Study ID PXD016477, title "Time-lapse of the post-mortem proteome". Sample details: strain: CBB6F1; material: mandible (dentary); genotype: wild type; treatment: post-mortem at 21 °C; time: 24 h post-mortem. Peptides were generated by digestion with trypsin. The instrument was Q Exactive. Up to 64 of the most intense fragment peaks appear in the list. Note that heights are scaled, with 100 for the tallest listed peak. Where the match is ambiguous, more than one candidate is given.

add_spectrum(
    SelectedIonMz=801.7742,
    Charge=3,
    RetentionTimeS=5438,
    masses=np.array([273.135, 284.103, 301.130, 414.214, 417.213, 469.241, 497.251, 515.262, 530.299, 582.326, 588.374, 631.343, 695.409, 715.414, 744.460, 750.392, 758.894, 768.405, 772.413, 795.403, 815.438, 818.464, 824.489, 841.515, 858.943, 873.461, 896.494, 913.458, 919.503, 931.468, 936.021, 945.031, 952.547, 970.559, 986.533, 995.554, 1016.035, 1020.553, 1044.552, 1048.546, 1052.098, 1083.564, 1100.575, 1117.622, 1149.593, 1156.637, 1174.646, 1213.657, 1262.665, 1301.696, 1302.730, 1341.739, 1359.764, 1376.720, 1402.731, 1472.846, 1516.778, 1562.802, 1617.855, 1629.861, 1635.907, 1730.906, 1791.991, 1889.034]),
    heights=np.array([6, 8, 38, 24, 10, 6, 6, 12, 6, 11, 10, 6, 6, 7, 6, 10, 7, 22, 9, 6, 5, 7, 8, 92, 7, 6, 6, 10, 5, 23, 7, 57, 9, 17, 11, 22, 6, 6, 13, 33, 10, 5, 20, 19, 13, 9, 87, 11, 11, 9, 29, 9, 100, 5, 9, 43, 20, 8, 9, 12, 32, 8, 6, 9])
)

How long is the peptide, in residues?
22 residues long.

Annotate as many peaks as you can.
y5 at 588.37; y7 at 744.46; y8 at 841.52; y9 at 970.56; y10 at 1117.62; y11 at 1174.65; y12 at 1302.73; y13 at 1359.76; y14 at 1472.85; y15 at 1635.91; y15++ at 818.46; y17 at 1791.99; y18++ at 945.03; y19++ at 995.55; y20++ at 1052.10; b2 at 301.13; b3 at 414.21; b4 at 515.26; b7 at 768.41; b8 at 931.47; b9 at 1044.55; b14 at 1562.80; b16++ at 858.94; y8-NH3 at 824.49; y9-H2O at 952.55; y11-H2O at 1156.64; y18-H2O++ at 936.02; b4-H2O at 497.25; b7-H2O at 750.39; b8-H2O at 913.46; b10-H2O at 1083.56; a2 at 273.14; internal PGVY at 417.21; internal PGVTN at 469.24; internal PGVYI at 530.30; internal PGVTNI at 582.33

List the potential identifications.
1) YHLTPGVYIGKGFEPGVTNILK 0.99

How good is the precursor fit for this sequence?
With a calculated m/z of 801.7739, the error comes to +0.4 ppm.